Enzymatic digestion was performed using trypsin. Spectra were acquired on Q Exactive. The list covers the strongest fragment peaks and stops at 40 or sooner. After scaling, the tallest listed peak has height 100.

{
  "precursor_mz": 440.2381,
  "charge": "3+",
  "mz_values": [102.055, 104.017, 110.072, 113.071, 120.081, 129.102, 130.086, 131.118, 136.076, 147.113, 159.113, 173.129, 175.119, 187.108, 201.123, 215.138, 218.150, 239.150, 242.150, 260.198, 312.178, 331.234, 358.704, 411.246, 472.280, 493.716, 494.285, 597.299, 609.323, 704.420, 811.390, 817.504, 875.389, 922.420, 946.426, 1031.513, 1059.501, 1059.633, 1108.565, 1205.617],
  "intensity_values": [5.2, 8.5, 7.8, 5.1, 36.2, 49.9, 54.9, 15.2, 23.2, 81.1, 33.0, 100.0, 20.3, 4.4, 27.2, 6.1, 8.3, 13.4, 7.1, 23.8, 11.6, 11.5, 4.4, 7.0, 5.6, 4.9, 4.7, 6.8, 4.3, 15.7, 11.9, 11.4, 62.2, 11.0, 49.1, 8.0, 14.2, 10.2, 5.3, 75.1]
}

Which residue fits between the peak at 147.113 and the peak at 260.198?
It works out to 113.085, which fits leucine or isoleucine (L/I) (residue mass 113.084).

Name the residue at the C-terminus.
Lysine, written K.

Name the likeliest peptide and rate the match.
IPDRIDYDAIK
Confidence: 0.99
Could also be: none found

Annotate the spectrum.
147.113 is y1, 1205.617 is y10, 130.086 is y1-NH3, 129.102 is y1-H2O, 260.198 is y2, 136.076 is immonium Y, 331.234 is y3, 597.299 is int PDRID, 1108.565 is y9, 609.323 is y5

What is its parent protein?
tRNA uridine 5-carboxymethylaminomethyl modification enzyme MnmG (mnmG, P25812), residues 569 to 579.

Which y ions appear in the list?
y1, y2, y3, y5, y9 and y10.